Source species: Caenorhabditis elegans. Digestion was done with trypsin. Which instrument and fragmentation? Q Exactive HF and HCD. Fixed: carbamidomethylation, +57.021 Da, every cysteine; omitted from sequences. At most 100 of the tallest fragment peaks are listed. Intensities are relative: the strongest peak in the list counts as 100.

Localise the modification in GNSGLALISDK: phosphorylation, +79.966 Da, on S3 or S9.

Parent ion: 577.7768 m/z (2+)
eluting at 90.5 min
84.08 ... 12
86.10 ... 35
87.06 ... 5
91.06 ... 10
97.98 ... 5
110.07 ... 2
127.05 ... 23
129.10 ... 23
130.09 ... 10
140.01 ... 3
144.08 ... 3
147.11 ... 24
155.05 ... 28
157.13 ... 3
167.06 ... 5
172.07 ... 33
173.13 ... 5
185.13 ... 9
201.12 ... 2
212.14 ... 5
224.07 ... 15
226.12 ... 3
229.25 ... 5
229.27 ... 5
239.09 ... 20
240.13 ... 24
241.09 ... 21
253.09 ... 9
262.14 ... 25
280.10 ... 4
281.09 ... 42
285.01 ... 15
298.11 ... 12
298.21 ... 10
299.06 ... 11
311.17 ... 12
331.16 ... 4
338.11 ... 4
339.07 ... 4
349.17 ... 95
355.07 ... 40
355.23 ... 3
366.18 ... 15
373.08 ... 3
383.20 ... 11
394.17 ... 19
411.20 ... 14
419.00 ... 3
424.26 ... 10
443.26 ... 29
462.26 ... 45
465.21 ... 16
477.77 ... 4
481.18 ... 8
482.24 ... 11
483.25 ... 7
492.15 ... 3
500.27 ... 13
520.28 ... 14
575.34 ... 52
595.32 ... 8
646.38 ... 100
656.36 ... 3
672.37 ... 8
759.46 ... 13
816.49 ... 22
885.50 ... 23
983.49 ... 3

The modification is on S3: GNS(+79.97)GLALISDK. ion(s): y3 at 349.17, y5 at 575.34 and y6 at 646.38 | fits: S3 | does not fit: S9.

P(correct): 0.99
Assignments: y6 at 646.38, y3 at 349.17, y5 at 575.34, y4 at 462.26, L/I immonium at 86.10, b2 at 172.07, y9-H3PO4 2+ at 443.26, b2-NH3 at 155.05, y2 at 262.14, y1 at 147.11, y1-H2O at 129.10, y9-H3PO4 at 885.50, y8 at 816.49, b3-H3PO4 at 241.09, b5-H3PO4 at 411.20, y10-H3PO4 2+ at 500.27, y7 at 759.46, b4-H3PO4 at 298.11, K-NH3 immonium at 84.08, b6-H3PO4 at 482.24, y1-NH3 at 130.09, internal-LAL at 298.21, internal-LA at 185.13, b7-H3PO4 at 595.32, N immonium at 87.06, internal-IS-CO at 173.13, internal-S(+79.97)GL at 338.11, b3 at 339.07, y3-H2O at 331.16, internal-GLAL at 355.23, y9 at 983.49, internal-LA-CO at 157.13, b5-NH3 at 492.15, a2 at 144.08, internal-IS at 201.12